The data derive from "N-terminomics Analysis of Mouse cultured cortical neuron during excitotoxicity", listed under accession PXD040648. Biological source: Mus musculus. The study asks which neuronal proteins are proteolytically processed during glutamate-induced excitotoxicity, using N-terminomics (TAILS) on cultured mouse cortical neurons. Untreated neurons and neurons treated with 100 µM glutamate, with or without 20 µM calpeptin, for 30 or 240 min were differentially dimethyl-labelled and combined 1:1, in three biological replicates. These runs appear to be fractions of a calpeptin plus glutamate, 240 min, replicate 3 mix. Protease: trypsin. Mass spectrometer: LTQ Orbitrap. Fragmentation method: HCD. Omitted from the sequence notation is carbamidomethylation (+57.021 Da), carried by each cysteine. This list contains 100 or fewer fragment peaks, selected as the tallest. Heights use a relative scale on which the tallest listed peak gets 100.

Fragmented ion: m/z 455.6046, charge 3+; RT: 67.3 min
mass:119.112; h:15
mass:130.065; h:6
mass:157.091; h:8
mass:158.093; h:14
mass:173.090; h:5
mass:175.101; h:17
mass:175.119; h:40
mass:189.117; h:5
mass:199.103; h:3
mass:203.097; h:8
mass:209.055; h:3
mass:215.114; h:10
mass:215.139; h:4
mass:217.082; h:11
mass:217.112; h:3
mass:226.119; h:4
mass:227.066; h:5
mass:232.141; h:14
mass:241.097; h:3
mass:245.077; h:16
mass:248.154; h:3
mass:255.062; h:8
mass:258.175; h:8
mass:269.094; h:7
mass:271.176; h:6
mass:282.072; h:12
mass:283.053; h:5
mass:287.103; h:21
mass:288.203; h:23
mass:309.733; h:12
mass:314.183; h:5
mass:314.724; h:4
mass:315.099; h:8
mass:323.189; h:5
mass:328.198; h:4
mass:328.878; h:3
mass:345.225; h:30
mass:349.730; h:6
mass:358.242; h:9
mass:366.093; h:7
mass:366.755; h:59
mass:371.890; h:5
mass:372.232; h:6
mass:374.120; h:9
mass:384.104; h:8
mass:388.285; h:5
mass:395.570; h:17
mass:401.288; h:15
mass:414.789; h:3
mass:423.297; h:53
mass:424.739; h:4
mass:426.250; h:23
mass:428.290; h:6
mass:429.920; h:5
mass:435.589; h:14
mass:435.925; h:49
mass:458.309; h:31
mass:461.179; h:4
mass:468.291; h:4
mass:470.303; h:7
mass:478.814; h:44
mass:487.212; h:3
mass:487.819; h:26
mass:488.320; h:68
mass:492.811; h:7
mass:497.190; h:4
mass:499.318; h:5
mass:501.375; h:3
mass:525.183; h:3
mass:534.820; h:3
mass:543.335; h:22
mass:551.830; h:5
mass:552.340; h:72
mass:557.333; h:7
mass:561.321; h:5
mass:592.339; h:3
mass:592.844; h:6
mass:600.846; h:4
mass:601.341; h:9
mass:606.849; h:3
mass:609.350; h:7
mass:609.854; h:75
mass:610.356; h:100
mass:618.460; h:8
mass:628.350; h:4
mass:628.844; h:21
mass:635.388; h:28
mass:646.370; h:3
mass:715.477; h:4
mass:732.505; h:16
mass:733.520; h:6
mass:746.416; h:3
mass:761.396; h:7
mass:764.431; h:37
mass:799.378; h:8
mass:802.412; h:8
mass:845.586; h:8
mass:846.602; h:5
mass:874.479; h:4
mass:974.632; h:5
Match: [+32.0564]-NDEELNK[+32.0564]LLGR (0.90)
PTMs: a deuterated dimethyl label on the N-terminus and a deuterated dimethyl label on K7 | Molecular formula: C58H93[2H]8N17O20 | Cleavages seen: 10 of 10 | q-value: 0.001 | Order taken from the database: none
Labelled peaks: 119.112 (a1), 158.093 (y1-17), 175.119 (y1), 215.114 (y2-17), 217.082 (int DE-28), 227.066 (int DE-18), 232.141 (y2), 245.077 (int DE), 309.733 (y5^2), 328.198 (y3-17), 345.225 (y3), 358.242 (y6-17^2), 366.755 (y6^2), 374.120 (int DEE), 388.285 (int LNK[+32.0564]), 414.789 (y7-17^2), 423.297 (y7^2), 458.309 (y4), 478.814 (y8-18^2), 487.819 (y8^2), 543.335 (y9-18^2), 552.340 (y9^2), 600.846 (y10-18^2), 601.341 (y10-17^2), 609.854 (y10^2), 610.356 (y10^2 M+1), 618.460 (y5), 715.477 (y6-17), 732.505 (y6), 845.586 (y7), 974.632 (y8)